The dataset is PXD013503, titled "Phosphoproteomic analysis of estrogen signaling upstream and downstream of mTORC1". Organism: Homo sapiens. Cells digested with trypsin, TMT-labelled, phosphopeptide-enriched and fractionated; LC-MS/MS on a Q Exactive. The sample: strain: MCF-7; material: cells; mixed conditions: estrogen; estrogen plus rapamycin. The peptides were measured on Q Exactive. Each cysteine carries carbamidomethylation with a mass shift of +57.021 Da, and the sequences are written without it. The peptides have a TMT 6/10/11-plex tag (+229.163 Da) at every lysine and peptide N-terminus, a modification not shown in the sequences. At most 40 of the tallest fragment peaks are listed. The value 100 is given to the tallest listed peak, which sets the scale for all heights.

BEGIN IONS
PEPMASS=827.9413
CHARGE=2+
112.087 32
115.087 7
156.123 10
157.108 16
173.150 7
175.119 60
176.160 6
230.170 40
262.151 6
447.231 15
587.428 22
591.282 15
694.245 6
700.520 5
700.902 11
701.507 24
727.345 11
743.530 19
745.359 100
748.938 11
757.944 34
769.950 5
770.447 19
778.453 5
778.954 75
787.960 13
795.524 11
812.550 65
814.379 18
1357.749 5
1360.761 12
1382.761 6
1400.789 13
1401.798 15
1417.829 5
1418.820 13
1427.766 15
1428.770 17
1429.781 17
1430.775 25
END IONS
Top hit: KRS[+79.9663]PGGSGGASR
Conf.: firm, 98%
Other possibilities: n/a
PTMs: phosphorylation on S3
Calculated mass: 1653.8718 Da
Precursor mass error: -2.2 ppm
Explained intensity: 61%
Backbone bonds with an ion: 7 of 11
Residues the ladder does not order: P4-G5, G6-S7, G8-A10
Explained peaks: 112.087 immonium R-NH3, 157.108 y1-H2O+, 175.119 y1+, 230.170 intact tag, 262.151 y2+, 447.231 y5+, 587.428 b1+, 591.282 y7+, 727.345 y9-H2O+, 743.530 b2+, 745.359 y9+, 778.954 precursor-H3PO4++, 812.550 b3-H3PO4+, 814.379 y10-H3PO4+